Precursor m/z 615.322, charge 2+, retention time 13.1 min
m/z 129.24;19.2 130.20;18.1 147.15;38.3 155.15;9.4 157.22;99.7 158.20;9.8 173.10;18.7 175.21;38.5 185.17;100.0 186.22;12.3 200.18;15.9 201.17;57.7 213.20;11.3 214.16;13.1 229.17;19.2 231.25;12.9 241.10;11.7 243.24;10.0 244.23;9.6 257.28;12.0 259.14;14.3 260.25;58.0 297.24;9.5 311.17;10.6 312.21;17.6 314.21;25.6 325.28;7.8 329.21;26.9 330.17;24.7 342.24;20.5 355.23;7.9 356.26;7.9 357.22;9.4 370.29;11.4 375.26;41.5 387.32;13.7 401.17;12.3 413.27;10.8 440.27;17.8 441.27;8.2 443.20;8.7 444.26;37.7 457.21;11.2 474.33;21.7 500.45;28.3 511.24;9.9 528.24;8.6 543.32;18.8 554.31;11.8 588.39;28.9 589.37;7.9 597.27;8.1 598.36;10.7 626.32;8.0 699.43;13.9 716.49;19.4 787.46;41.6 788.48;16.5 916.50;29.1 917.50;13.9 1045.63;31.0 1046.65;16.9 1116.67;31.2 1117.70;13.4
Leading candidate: IAEEAQNVDIK
Posterior probability: 0.99
Next best: none in contention
Elemental formula: C52H88N14O20; Matched intensity: 52%; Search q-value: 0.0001; Protein: Laminin subunit beta-2 (LOC726736, A0A7M7H5U2); Position in protein: 1694-1704; Residues whose order the peaks leave open: none
Fragment ions:
m/z 129.24;19.2 [y1-H2O] 130.20;18.1 [unknown] 147.15;38.3 [y1] 155.15;9.4 [unknown] 157.22;99.7 [a2] 158.20;9.8 [unknown] 173.10;18.7 [unknown] 175.21;38.5 [unknown] 185.17;100.0 [b2] 186.22;12.3 [unknown] 200.18;15.9 [unknown] 201.17;57.7 [unknown] 213.20;11.3 [unknown] 214.16;13.1 [unknown] 229.17;19.2 [unknown] 231.25;12.9 [unknown] 241.10;11.7 [unknown] 243.24;10.0 [y2-NH3] 244.23;9.6 [unknown] 257.28;12.0 [unknown] 259.14;14.3 [unknown] 260.25;58.0 [y2] 297.24;9.5 [unknown] 311.17;10.6 [unknown] 312.21;17.6 [unknown] 314.21;25.6 [b3] 325.28;7.8 [unknown] 329.21;26.9 [unknown] 330.17;24.7 [unknown] 342.24;20.5 [unknown] 355.23;7.9 [unknown] 356.26;7.9 [unknown] 357.22;9.4 [y3-H2O] 370.29;11.4 [unknown] 375.26;41.5 [y3] 387.32;13.7 [unknown] 401.17;12.3 [unknown] 413.27;10.8 [unknown] 440.27;17.8 [unknown] 441.27;8.2 [unknown] 443.20;8.7 [b4] 444.26;37.7 [unknown] 457.21;11.2 [unknown] 474.33;21.7 [y4] 500.45;28.3 [unknown] 511.24;9.9 [unknown] 528.24;8.6 [unknown] 543.32;18.8 [unknown] 554.31;11.8 [unknown] 588.39;28.9 [y5] 589.37;7.9 [y5 iso1] 597.27;8.1 [unknown] 598.36;10.7 [unknown] 626.32;8.0 [unknown] 699.43;13.9 [y6-NH3] 716.49;19.4 [y6] 787.46;41.6 [y7] 788.48;16.5 [y7 iso1] 916.50;29.1 [y8] 917.50;13.9 [y8 iso1] 1045.63;31.0 [y9] 1046.65;16.9 [y9 iso1] 1116.67;31.2 [y10] 1117.70;13.4 [y10 iso1]

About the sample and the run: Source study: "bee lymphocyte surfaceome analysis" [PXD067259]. The material is from Apis mellifera. Recorded for this sample: material: hemocytes; extract: cell-surface tryptic shaving peptides. Enzymatic digestion was performed using trypsin. Fragmentation was carried out by HCD, with Orbitrap Exploris 240 as the instrument. The fragment scans are low resolution (about ±0.5 m/z).